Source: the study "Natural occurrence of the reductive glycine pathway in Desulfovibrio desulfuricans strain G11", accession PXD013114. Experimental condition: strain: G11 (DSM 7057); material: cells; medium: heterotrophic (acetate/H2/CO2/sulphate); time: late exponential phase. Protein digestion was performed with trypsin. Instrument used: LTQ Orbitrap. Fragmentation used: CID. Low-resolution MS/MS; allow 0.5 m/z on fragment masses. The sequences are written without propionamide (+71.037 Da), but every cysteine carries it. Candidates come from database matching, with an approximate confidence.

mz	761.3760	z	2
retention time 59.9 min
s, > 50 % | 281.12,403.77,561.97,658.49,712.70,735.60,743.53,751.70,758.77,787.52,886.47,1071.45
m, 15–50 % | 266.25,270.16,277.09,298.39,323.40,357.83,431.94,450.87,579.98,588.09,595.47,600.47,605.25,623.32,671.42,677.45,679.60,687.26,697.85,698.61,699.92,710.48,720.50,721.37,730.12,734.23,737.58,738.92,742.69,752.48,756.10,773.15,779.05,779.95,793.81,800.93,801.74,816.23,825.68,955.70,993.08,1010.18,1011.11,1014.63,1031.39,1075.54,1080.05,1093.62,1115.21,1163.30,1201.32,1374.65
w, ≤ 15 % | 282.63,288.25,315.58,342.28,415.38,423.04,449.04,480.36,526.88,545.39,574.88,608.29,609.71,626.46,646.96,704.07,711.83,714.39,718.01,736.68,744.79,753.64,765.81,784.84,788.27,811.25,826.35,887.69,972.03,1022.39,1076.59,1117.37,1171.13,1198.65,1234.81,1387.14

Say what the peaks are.
270.16 = y2-H2O; 277.09 = b2; 288.25 = y2; 342.28 = y3-NH3; 480.36 = a4; 608.29 = a5; 623.32 = y11^2+; 658.49 = y6; 735.60 = b6; 736.68 = b6 iso1; 787.52 = y7; 886.47 = y8; 1014.63 = y9; 1071.45 = y10

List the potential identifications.
LYCGQVEPSDALR (very likely, 90%)

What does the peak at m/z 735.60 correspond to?
m/z 735.60 represents b6, namely the first 6 residues (LYCGQV), charge 1+.

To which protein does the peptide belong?
12,18-didecarboxysiroheme deacetylase (ahbC, A0ABQ0EB78), residues 7 to 19.